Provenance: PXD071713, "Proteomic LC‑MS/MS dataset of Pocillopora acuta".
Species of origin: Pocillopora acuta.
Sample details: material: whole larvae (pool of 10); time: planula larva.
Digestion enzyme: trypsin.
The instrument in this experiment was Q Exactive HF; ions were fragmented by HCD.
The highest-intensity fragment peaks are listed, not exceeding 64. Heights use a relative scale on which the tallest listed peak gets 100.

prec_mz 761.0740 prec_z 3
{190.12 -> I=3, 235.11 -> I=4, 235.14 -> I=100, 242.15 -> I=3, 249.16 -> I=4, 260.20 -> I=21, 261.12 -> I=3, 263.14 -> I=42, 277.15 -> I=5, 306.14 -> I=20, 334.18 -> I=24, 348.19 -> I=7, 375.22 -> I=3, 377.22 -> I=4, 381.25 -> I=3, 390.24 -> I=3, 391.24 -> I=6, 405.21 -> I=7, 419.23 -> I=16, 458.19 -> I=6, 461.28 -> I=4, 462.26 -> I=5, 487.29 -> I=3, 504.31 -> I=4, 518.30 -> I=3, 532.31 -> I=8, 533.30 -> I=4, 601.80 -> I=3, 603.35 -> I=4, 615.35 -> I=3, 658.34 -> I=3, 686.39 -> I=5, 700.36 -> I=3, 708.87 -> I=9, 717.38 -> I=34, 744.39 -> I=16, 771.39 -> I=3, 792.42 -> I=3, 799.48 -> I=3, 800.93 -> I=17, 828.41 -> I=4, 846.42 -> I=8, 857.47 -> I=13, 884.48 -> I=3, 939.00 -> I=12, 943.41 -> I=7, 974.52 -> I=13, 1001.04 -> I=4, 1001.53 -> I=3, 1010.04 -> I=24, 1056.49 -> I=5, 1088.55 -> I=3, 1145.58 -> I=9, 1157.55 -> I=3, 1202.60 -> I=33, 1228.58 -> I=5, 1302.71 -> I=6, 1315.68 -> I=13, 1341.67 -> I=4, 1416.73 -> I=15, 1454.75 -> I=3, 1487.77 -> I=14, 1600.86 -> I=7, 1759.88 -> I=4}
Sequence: YVAAYLLATLGGNKEPSASDIK - 99%
Modifications: none
Bonds covered: 17 of 21
Neutral mass: 2280.200 Da
Order not shown by the fragments: Y1-V2, P16-A18, I21-K22
Peak labels: 235.14 a2 | 263.14 b2 | 717.38 y7 | 1202.60 y12 | 1010.04 y20(2+) | 334.18 b3 | 260.20 y2 | 306.14 AAY internal | 800.93 y16(2+) | 744.39 y15(2+) | 419.23 AAYL internal | 1416.73 y14 | 1487.77 y15 | 857.47 y17(2+) | 974.52 y9 | 1315.68 y13 | 939.00 y18(2+) | 1145.58 y11 | 708.87 y14(2+) | 846.42 y8 | 348.19 AYL internal | 405.21 b4 | 1600.86 y16 | 458.19 PSASD internal | 277.15 YL internal | 462.26 y4 | 249.16 YL-CO internal | 377.22 a4 | 828.41 y8-H2O | 461.28 AYLL internal | 1001.04 y20-H2O(2+) | 235.11 AY internal | 658.34 y13(2+) | 1088.55 y10 | 375.22 y3 | 601.80 y12(2+) | 390.24 YLL internal | 242.15 VAA internal | 1001.53 y20-NH3(2+)